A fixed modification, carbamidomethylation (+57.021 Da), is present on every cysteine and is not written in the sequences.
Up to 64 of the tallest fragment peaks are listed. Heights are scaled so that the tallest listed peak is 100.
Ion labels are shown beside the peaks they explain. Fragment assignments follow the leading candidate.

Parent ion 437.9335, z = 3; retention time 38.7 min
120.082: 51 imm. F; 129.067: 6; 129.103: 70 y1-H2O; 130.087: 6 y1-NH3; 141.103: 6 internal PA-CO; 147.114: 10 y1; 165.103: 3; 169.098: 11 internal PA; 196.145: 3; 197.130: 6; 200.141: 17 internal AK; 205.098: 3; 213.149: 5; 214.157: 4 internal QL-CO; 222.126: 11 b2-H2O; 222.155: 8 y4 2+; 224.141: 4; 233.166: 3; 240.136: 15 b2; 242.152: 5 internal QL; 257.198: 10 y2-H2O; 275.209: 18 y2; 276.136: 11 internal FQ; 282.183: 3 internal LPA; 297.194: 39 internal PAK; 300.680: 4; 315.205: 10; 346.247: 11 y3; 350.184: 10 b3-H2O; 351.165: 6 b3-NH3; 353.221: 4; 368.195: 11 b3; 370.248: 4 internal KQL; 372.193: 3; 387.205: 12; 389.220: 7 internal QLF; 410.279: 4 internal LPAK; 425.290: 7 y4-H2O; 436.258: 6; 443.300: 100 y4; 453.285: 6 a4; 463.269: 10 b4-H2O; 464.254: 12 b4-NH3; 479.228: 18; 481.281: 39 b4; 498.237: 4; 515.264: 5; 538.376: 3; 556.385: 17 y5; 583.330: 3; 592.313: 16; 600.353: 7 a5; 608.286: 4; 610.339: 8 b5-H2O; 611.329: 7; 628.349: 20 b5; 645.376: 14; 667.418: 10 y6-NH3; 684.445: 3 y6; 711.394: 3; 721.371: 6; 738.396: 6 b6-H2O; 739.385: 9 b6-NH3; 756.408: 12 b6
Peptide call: (-17.03)-QKQLFQLPAKK - secure
Modified residues: cyclisation to pyroglutamate on the N-terminus; Formula: C62H102N16O15; Calculated monoisotopic mass: 1310.7711 Da; Share of listed intensity explained: 80%; From protein: Mortality factor 4-like protein 2 (MORF4L2, Q15014); Precursor neutral mass: 1310.779 Da

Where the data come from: Sample organism: Homo sapiens. For digestion, trypsin was used. Fragmentation technique: HCD.